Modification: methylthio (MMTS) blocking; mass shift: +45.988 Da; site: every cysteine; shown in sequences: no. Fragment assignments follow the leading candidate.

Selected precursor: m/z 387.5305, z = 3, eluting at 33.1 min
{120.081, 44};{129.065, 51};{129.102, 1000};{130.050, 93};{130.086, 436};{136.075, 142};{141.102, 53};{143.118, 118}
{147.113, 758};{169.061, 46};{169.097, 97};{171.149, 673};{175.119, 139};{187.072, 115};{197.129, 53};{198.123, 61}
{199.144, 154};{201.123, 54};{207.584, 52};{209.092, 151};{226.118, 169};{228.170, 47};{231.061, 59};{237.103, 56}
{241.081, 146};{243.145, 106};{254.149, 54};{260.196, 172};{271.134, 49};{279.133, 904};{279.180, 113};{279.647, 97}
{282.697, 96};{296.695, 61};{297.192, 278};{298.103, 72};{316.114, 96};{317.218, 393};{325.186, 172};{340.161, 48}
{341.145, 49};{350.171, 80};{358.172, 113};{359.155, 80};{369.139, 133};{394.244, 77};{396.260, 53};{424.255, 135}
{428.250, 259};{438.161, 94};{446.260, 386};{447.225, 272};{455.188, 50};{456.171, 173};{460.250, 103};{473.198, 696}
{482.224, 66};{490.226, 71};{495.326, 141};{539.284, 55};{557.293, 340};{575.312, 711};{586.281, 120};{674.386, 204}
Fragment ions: 147.113: y1 +K, 260.196: y2 +L, 317.218: y3 +G, 446.260: y4 +E, 243.145: b2 +NK, 358.172: b3 +D, 473.198: b4 +D, 237.103: b4++, 586.281: b5 +I, 129.102: y1-H2O, 130.086: y1-NH3, 428.250: y4-H2O, 557.293: y5-H2O, 226.118: b2-NH3, 340.161: b3-H2O, 341.145: b3-NH3, 455.188: b4-H2O, 456.171: b4-NH3, 169.061: int. EG-H2O, 187.072: int. EG, 231.061: int. DD, 298.103: int. EEG-H2O, 316.114: int. EEG, 359.155: int. KDD
ID: NKDDIEEGLK, 99%
Elemental formula: C48H81N13O20; Calculated mass: 1159.5721 Da; Precursor mass error: -2.1 ppm; Species: Marchantia polymorpha; Precursor neutral mass: 1159.570 Da; Residues the ladder does not order: N1-K2

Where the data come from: The sample was sourced from Marchantia polymorpha. Proteolysis: trypsin. Fragmentation was carried out by HCD, with Orbitrap Exploris 480 as the instrument.